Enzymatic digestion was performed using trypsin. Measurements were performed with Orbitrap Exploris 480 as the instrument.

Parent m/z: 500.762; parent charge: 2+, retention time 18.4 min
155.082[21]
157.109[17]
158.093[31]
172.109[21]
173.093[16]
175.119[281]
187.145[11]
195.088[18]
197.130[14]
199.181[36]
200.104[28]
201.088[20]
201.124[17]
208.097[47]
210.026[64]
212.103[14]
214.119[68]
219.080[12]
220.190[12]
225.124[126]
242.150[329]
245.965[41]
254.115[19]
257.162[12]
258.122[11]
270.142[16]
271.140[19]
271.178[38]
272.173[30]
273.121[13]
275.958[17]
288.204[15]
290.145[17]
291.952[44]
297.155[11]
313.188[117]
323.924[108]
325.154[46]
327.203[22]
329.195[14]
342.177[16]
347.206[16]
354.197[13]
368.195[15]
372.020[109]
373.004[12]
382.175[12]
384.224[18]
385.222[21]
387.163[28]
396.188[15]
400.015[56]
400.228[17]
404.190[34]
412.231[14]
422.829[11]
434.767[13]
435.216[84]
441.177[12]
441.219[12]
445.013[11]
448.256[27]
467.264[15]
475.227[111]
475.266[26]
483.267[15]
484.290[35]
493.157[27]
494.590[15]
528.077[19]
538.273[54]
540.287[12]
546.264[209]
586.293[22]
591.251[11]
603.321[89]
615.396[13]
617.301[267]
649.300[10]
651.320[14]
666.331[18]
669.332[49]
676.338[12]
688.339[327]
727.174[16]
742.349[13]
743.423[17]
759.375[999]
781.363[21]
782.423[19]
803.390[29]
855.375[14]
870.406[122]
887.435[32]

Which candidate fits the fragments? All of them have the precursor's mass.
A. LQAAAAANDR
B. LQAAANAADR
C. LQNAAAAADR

Selected: A, LQAAAAANDR. For the b and y ions, the match counts are 12 for A, 10 for B and 5 for C.

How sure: confident, 99%
Marked peaks:
- 157.11: y1-H2O
- 158.09: y1-NH3
- 172.11: QA-CO internal
- 175.12: y1
- 200.10: QA internal
- 214.12: AAA internal
- 225.12: b2-NH3
- 242.15: b2
- 271.14: QAA internal
- 273.12: y2-NH3
- 290.15: y2
- 313.19: b3
- 342.18: QAAA internal
- 384.22: b4
- 387.16: y3-NH3
- 404.19: y3
- 435.22: y9-H2O^2
- 475.23: y4
- 546.26: y5
- 617.30: y6
- 688.34: y7
- 742.35: y8-NH3
- 759.38: y8
- 870.41: y9-NH3
- 887.44: y9